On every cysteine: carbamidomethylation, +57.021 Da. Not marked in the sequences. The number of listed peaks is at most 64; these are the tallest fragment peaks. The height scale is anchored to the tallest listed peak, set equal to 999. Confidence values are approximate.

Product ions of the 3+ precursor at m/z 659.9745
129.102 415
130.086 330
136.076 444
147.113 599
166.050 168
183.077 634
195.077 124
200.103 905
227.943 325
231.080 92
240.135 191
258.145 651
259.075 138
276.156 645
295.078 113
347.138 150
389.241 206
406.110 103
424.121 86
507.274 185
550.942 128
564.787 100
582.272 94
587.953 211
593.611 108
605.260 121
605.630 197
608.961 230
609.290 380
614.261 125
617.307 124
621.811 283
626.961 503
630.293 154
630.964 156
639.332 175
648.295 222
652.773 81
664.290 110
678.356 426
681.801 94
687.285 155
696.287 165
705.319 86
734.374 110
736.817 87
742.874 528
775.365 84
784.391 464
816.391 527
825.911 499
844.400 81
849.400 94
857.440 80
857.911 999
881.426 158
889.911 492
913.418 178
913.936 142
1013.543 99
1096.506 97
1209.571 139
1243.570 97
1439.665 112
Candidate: AQM(+15.99)M(+15.99)ELNDRFASYIEK
Assignment confidence: near certain, 99%
Chemical formula: C84H132N22O29S2 | Calculated monoisotopic mass: 1976.8972 Da | Precursor error: +2.3 ppm | Matched intensity: 61% | Bonds covered: 12 of 15 | Neutral mass: 1976.902 Da
Explained peaks:
129.102: y1-H2O
130.086: y1-NH3
136.076: Y immonium
147.113: y1
183.077: b2-NH3
200.103: b2
258.145: y2-H2O
276.156: y2
295.078: int. M(+15.99)M(+15.99)
347.138: b3
389.241: y3
406.110: int. M(+15.99)M(+15.99)E-H2O
424.121: int. M(+15.99)M(+15.99)E
507.274: y8 2+
564.787: y9 2+
593.611: y14 3+
621.811: y10 2+
639.332: y5
678.356: y11 2+
742.874: y12 2+
784.391: y13-CH4SO 2+
816.391: y13 2+
857.440: y7
857.911: y14-CH4SO 2+
889.911: y14 2+
1013.543: y8

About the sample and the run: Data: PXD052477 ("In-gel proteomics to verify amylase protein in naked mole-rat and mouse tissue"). The study covers Mus musculus and Heterocephalus glaber. Sample conditions: extract: in-gel tryptic digest. Protein cleavage by trypsin. Mass spectrometer Orbitrap Exploris 480, fragmentation HCD.